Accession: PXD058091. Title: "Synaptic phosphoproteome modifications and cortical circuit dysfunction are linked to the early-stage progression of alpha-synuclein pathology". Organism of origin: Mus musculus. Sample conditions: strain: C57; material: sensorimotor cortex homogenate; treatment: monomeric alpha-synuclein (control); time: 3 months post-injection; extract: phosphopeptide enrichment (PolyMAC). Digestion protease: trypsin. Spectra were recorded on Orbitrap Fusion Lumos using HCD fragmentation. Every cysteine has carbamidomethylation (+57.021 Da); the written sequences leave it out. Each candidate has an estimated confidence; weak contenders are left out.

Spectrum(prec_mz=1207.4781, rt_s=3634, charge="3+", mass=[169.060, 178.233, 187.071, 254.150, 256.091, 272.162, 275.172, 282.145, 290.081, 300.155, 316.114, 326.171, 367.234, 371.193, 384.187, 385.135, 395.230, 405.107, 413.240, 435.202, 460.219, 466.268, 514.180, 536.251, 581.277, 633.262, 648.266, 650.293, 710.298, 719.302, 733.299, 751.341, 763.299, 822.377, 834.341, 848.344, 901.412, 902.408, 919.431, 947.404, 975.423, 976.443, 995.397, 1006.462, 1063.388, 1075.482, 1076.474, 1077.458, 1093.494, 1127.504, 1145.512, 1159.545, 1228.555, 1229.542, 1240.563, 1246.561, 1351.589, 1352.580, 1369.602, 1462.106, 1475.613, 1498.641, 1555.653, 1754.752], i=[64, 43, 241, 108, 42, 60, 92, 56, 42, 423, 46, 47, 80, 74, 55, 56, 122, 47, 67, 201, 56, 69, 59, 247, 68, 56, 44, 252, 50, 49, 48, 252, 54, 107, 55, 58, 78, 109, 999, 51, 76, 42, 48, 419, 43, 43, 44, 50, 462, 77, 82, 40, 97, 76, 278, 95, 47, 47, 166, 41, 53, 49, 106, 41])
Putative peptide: EGILADCEKETCS(ph)PVS(ph)EGEEFSSPATNTCGAK
Estimated confidence: almost certain
Alternatives: n/a
Molecular formula: C140H224N38O64P2S3 | Calculated mass: 3619.4079 Da | Mass error: +1.3 ppm | Backbone bonds with an ion: 17 of 31 | Protein: Solute carrier family 7 member 14 (Slc7a14, Q8BXR1) | Species: Mus musculus | Measured neutral mass: 3619.412 Da | Residues whose order the peaks leave open: E1-G2, A5-E10, C12-G18, G30-K32
Ion assignments: b2-H2O (169.060) | b2 (187.071) | a3 (272.162) | y3 (275.172) | b3-H2O (282.145) | int(CE) (290.081) | b3 (300.155) | int(EGE) (316.114) | int(PATN) (384.187) | b4-H2O (395.230) | int(DCE) (405.107) | b4 (413.240) | y4 (435.202) | y9 2+ (460.219) | b5-H2O (466.268) | y5 (536.251) | y6-NH3 (633.262) | y6 (650.293) | y7 (751.341) | y8 (822.377) | y16-NH3 2+ (834.341) | y9-H2O (901.412) | y9-NH3 (902.408) | y9 (919.431) | y19-H3PO4 2+ (975.423) | y10 (1006.462) | y11-H2O (1075.482) | y11-NH3 (1076.474) | y11 (1093.494) | b10-H2O (1127.504) | b10 (1145.512) | b11-H2O (1228.555) | b11-NH3 (1229.542) | y12 (1240.563) | b11 (1246.561) | y13-H2O (1351.589) | y13-NH3 (1352.580) | y13 (1369.602) | b13-H3PO4 (1475.613) | y14 (1498.641)